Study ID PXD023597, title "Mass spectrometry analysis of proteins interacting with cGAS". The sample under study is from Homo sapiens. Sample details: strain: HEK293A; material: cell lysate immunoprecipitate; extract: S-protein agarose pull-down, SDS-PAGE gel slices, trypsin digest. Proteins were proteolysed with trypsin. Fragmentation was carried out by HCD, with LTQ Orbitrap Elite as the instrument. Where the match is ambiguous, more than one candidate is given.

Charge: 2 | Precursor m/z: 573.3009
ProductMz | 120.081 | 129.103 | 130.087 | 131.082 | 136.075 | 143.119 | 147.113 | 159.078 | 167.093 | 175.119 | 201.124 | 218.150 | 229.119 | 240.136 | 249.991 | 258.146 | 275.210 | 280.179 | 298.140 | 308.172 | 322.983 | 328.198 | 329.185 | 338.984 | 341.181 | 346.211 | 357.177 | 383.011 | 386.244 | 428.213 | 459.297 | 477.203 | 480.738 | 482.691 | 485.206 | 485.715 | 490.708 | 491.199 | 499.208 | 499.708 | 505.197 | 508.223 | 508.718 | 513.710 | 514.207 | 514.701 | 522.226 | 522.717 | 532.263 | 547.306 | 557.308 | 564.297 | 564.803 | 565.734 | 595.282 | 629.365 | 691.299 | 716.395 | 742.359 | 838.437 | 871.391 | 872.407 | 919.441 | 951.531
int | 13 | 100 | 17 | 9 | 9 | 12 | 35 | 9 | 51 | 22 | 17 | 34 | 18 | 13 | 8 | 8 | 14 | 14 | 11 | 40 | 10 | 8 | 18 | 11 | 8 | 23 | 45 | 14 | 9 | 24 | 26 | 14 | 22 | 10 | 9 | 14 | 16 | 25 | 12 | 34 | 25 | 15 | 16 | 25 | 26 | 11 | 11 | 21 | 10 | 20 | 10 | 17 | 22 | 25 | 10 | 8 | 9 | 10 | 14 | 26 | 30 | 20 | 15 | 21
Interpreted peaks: 147.11 y1 +K; 275.21 y2 +K; 838.44 y7; 951.53 y8 +L; 308.17 b2 +H[Carbamidomethyl]L; 595.28 b5 +TGE; 298.14 b5++; 742.36 b6 +F; 871.39 b7 +E; 129.10 y1-H2O; 130.09 y1-NH3; 386.24 y3-H2O; 167.09 a1; 280.18 a2; 564.30 p-H2O++; 120.08 imm(F); 564.80 p-H2O++ isotope
Matches: {"H[Carbamidomethyl]LTGEFEKK": 0.70, "[Carbamidomethyl]-HLTGEFEKK": 0.20}
The fragments leave the site open.